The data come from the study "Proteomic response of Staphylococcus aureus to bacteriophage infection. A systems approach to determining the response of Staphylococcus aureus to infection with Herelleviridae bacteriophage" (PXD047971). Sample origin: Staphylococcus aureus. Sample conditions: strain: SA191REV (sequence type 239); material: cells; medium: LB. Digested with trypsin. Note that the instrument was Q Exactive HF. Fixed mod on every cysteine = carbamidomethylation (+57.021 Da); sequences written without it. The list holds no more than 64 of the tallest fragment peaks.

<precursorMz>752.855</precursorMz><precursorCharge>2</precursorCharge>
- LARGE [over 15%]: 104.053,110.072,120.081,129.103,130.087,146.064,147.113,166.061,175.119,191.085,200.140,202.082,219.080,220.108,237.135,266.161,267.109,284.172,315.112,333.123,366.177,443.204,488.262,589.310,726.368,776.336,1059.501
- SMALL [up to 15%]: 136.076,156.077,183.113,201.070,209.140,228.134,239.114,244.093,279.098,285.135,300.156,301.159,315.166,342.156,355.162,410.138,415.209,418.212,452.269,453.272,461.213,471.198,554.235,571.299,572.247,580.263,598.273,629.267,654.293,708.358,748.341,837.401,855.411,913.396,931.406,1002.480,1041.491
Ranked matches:
1. MSNLGFEHTGFHK, firm
PTMs: none; Bonds covered: 10 of 12; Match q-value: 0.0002; Order not shown by the fragments: M1-S2, G10-F11
Peak assignments: 147.113 is y1, 284.172 is y2, 488.262 is y4, 589.310 is y5, 726.368 is y6, 855.411 is y7, 1002.480 is y8, 1059.501 is y9, 219.080 is b2, 333.123 is b3, 129.103 is y1-H2O, 130.087 is y1-NH3, 266.161 is y2-H2O, 571.299 is y5-H2O, 708.358 is y6-H2O, 837.401 is y7-H2O, 1041.491 is y9-H2O, 201.070 is b2-H2O, 315.112 is b3-H2O, 191.085 is a2, 200.140 is internal NL-CO, 202.082 is internal SN, 228.134 is internal NL, 239.114 is internal HT, 267.109 is internal EH, 285.135 is internal FH, 315.166 is internal SNL, 342.156 is internal GFH, 443.204 is internal HTGF, 471.198 is internal GFEH, 104.053 is imm M, 110.072 is imm H, 120.081 is imm F